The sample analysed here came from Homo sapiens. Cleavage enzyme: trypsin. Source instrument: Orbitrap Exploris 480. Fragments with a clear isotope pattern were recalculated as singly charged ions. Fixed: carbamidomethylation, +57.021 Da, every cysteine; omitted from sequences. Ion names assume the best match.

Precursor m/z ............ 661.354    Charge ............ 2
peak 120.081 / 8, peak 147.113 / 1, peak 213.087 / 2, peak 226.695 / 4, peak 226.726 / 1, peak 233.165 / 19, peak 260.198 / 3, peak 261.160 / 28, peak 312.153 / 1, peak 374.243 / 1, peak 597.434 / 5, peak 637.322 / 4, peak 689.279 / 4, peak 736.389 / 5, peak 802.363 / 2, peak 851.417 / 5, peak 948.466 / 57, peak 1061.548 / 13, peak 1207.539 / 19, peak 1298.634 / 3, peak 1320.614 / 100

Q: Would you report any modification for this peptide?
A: Nope.

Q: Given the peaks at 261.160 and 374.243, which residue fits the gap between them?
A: Gap: 113.083 | Match: leucine or isoleucine (L/I) | Residue mass: 113.084

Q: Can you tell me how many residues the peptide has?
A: It contains 11 residues.

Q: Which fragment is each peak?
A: 147.11 [y1 +K], 260.20 [y2 +L], 637.32 [y5 +FDD], 736.39 [y6 +V], 851.42 [y7 +D], 948.47 [y8 +P], 1061.55 [y9 +L], 261.16 [b2 +FL], 374.24 [b3 +L], 233.17 [a2], 213.09 [internal-PD], 312.15 [internal-PDV], 689.28 [internal-PDVFDD], 120.08 [F immonium]

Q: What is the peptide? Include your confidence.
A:
1) FLLPDVFDDLK	99%